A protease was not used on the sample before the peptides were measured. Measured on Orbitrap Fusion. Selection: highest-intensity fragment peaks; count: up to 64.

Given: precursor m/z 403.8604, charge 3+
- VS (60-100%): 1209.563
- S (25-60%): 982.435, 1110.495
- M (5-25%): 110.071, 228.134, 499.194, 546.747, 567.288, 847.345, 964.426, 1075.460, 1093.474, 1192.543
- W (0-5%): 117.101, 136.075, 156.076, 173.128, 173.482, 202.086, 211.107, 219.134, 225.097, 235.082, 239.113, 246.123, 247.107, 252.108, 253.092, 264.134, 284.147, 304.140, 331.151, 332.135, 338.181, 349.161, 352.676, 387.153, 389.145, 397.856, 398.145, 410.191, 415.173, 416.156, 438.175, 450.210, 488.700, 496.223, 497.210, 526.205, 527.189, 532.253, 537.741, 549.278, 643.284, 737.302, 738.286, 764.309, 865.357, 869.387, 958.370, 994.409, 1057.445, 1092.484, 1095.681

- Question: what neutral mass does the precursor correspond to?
  The neutral mass is 1208.559 Da, from (m/z − 1.00728) × 3.

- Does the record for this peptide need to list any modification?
  No modifications to list.

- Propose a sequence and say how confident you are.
  VQYDHPNHTV, probability 0.99

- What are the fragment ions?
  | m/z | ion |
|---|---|
| 219.134 | y2 |
| 567.288 | y5 |
| 284.147 | y5++ |
| 352.676 | y6++ |
| 410.191 | y7++ |
| 982.435 | y8 |
| 1110.495 | y9 |
| 228.134 | b2 |
| 643.284 | b5 |
| 496.223 | b8++ |
| 1092.484 | b9 |
| 546.747 | b9++ |
| 338.181 | y3-H2O |
| 549.278 | y5-H2O |
| 964.426 | y8-H2O |
| 1093.474 | y9-NH3 |
| 211.107 | b2-NH3 |
| 1075.460 | b9-NH3 |
| 537.741 | b9-H2O++ |
| 397.856 | precursor-H2O+++ |
| 1209.563 | precursor |
| 225.097 | int. DH-CO |
| 239.113 | int. HT |
| 252.108 | int. NH |
| 253.092 | int. DH |
| 349.161 | int. HPN |
| 416.156 | int. YDH |
| 450.210 | int. PNHT |
| 110.071 | immonium H |
| 136.075 | immonium Y |

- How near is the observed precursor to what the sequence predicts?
  Error in ppm: +1.6 (calculated m/z 403.8598).

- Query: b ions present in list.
  b2, b5, b8 and b9.

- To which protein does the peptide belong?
  Nucleolar protein 12 (NOL12, Q9UGY1), residues 96 to 105.

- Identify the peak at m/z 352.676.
  The m/z 352.676 peak is y6++, meaning the last 6 residues (HPNHTV), charge 2+.